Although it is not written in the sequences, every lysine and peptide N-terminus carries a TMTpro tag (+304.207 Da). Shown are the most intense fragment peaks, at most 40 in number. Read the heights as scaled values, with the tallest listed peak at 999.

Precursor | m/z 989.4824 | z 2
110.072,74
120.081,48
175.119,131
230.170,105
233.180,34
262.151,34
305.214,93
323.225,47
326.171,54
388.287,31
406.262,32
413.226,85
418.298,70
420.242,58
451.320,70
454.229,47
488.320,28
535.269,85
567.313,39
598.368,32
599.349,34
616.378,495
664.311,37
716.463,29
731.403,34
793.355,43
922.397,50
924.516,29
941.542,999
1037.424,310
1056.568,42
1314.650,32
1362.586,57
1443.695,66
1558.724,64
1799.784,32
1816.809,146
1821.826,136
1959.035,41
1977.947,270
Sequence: DDEEEDPLDQLISR
Conf.: very high
PTMs: only the fixed ones; Calculated mass: 1976.9499 Da; Precursor mass error: +0.2 ppm; Explained intensity: 76%; Cleavages seen: 11 of 13; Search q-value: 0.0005; From protein: Cytochrome c oxidase assembly factor 4 homolog, mitochondrial (COA4, Q9NYJ1); Taxon: Homo sapiens; Precursor neutral mass: 1976.950 Da; Order taken from the database: P7-L8
Labelled peaks:
110.072,74 unassigned
120.081,48 unassigned
175.119,131 y1+
230.170,105 unassigned
233.180,34 unassigned
262.151,34 y2+
305.214,93 tag ion
323.225,47 unassigned
326.171,54 int. DPL
388.287,31 unassigned
406.262,32 unassigned
413.226,85 unassigned
418.298,70 unassigned
420.242,58 b1+
451.320,70 unassigned
454.229,47 int. PLDQ
488.320,28 y4+
535.269,85 b2+
567.313,39 int. PLDQL
598.368,32 y5-H2O+
599.349,34 y5-NH3+
616.378,495 y5+
664.311,37 b3+
716.463,29 unassigned
731.403,34 y6+
793.355,43 b4+
922.397,50 b5+
924.516,29 y8-NH3+
941.542,999 y8+
1037.424,310 b6+
1056.568,42 y9+
1314.650,32 y11+
1362.586,57 b9+
1443.695,66 y12+
1558.724,64 y13+
1799.784,32 unassigned
1816.809,146 unassigned
1821.826,136 unassigned
1959.035,41 unassigned
1977.947,270 p+

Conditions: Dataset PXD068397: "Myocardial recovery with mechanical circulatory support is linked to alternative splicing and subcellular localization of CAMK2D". Sample species: Homo sapiens. Protease used: trypsin. The data come from Q Exactive HF-X. Multiply charged fragments may be listed at their singly charged m/z, since the data were charge-deconvoluted.